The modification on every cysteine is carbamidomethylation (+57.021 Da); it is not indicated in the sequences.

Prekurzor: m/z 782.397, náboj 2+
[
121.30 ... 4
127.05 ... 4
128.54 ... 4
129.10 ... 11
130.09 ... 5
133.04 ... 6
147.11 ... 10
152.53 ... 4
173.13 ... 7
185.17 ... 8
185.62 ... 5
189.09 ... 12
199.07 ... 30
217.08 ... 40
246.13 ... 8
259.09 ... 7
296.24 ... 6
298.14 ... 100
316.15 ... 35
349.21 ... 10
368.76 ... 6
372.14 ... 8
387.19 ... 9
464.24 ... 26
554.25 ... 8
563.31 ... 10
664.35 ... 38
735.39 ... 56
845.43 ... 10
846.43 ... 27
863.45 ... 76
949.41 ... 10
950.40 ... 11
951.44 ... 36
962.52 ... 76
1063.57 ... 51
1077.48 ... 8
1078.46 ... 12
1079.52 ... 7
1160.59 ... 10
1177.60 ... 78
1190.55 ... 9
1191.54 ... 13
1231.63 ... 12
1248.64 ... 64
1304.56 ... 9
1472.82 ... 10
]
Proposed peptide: DTVANTVQATVDTTK
Chance of being right: 0.99
Formula: C64H110N18O27; Matched intensity: 78%; Bonds covered: 12 of 14; Measured neutral mass: 1562.779 Da; Residues the ladder does not order: D1-T2
Peak annotations:
mz,ion
147.11,y1
349.21,y3
464.24,y4
563.31,y5
664.35,y6
735.39,y7
863.45,y8
962.52,y9
1063.57,y10
1177.60,y11
1248.64,y12
217.08,b2
316.15,b3
387.19,b4
129.10,y1-H2O
130.09,y1-NH3
846.43,y8-NH3
1160.59,y11-NH3
1231.63,y12-NH3
199.07,b2-H2O
298.14,b3-H2O
189.09,a2

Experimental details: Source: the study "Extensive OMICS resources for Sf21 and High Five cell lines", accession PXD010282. Organisms in this study: Spodoptera frugiperda and Trichoplusia ni. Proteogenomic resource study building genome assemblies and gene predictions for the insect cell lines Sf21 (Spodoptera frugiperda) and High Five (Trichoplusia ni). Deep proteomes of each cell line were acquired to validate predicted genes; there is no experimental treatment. Sample details: strain: High Five; material: cells; extract: tryptic peptides, high pH reversed-phase prefractionated; method: MaxQuant Andromeda peak list, HCD FTMS. Protease for the digest: trypsin. The peak lists were processed by MaxQuant, which moves fragments of known charge to their 1+ m/z.